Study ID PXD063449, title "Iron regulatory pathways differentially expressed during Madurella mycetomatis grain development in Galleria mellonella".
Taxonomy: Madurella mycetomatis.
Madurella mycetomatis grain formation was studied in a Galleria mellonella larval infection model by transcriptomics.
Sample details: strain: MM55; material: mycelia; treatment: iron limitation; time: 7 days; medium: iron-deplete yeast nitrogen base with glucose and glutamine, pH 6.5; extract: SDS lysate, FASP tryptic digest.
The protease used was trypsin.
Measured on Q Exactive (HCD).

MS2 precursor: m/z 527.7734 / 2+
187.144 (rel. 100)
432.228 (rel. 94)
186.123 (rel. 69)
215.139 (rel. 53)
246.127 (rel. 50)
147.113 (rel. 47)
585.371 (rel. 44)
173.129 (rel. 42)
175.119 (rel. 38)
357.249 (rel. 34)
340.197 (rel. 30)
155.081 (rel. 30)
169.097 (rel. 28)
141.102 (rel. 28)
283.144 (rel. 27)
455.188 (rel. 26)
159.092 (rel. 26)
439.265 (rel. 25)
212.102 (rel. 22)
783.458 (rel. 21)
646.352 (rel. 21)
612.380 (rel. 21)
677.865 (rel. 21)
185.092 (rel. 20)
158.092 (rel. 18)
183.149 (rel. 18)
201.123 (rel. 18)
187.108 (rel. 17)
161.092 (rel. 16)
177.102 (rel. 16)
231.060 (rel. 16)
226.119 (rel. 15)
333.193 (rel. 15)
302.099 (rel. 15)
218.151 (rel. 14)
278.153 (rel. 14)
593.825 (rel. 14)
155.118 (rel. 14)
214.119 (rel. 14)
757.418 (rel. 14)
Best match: NVVFYPGMK, probable
Calculated monoisotopic mass: 1053.5317 Da | Precursor mass error: +0.5 ppm | Bond coverage: 4 of 8 | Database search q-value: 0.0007 | Measured neutral mass: 1053.532 Da | Order not fixed by the main ion series: N1-V2, V3-Y5, P6-G7
Peak annotations: 147.113 is y1; 186.123 is a2; 214.119 is b2; 278.153 is y2; 432.228 is y4